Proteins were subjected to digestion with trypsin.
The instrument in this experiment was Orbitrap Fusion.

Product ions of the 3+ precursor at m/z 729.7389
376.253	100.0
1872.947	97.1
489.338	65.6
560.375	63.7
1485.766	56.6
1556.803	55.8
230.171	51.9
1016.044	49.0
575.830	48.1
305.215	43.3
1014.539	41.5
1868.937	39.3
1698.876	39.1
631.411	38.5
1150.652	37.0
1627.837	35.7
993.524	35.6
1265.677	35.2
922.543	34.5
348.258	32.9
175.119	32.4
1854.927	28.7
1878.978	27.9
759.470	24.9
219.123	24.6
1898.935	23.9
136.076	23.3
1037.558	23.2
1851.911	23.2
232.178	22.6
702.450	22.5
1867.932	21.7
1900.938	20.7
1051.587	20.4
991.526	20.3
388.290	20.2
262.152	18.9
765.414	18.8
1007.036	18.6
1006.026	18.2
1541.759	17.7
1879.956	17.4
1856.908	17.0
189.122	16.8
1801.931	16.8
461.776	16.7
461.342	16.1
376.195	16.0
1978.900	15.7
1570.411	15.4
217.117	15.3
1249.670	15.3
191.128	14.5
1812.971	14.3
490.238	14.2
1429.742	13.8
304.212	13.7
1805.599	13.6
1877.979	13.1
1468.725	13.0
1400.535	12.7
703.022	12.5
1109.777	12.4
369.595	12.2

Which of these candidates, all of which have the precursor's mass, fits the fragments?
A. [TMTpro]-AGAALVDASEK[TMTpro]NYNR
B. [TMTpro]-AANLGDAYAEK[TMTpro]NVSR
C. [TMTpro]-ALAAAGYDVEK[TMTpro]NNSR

C.

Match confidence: confident, 99%
Peak assignments:
- 376.25: b1
- 489.34: b2
- 560.38: b3
- 1485.77: y10
- 1556.80: y11
- 575.83: y7²⁺
- 305.22: cleaved tag
- 1698.88: y13
- 631.41: b4
- 1150.65: y7
- 1627.84: y12
- 1265.68: b10
- 922.54: b7
- 348.26: a1
- 175.12: y1
- 759.47: b6
- 136.08: Imm-Y
- 1037.56: b8
- 702.45: b5
- 1051.59: y6
- 262.15: y2
- 461.78: y5²⁺
- 461.34: a2
- 376.20: y3
- 490.24: y4